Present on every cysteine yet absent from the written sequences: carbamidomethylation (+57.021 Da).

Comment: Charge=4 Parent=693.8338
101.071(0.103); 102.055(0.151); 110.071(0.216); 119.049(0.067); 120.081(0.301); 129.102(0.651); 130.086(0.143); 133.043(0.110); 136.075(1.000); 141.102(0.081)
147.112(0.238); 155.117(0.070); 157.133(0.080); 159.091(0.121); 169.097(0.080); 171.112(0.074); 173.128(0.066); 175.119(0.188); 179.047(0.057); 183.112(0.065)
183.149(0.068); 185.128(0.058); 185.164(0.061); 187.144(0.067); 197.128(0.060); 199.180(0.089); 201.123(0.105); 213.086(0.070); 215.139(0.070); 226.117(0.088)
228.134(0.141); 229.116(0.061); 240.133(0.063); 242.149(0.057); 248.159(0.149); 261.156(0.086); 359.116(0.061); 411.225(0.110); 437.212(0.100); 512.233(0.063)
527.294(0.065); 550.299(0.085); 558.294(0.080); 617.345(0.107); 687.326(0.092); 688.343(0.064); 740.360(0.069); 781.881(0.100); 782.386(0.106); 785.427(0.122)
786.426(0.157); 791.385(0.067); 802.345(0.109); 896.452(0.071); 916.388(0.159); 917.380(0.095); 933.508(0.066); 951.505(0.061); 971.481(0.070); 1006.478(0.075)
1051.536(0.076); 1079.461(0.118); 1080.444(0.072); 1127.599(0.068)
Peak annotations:
  102.055 Imm-E
  110.071 Imm-H
  120.081 Imm-F
  129.102 y1-H2O+
  130.086 y1-NH3+
  133.043 Imm-C(cam)
  136.075 Imm-Y
  147.112 y1+
  187.144 internal TI-CO
  197.128 internal TI-H2O
  201.123 a2+
  215.139 internal TI
  228.134 internal LN
  229.116 b2+
  248.159 y2+
  359.116 internal NDE
  411.225 y3+
  437.212 b4+
  550.299 b5+
  558.294 y4+
  687.326 y5+
  740.360 b13++
  781.881 b14-H2O++
  782.386 b14-NH3++
  916.388 y7+
  1051.536 b9+
  1079.461 y8+
Ranked matches:
- IDAHLNKVCPTTETIYNDEFYTK, probability 0.99
Modified residues: only the fixed ones | Elemental formula: C123H186N30O41S | Calculated monoisotopic mass: 2771.3112 Da | Error: -1.9 ppm | Matched intensity: 60% | Precursor neutral mass: 2771.306 Da | Residues whose order the peaks leave open: I1-D2, A3-H4, N6-C9, P10-E13, T14-I15, N17-D18

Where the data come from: Sample source (organism): Homo sapiens. Experimental condition: material: peripheral blood mononuclear cells; treatment: inflammatory stimulation plus dexamethasone; extract: cytoplasmic proteins. The digestion used trypsin. Peptide fragmentation: HCD.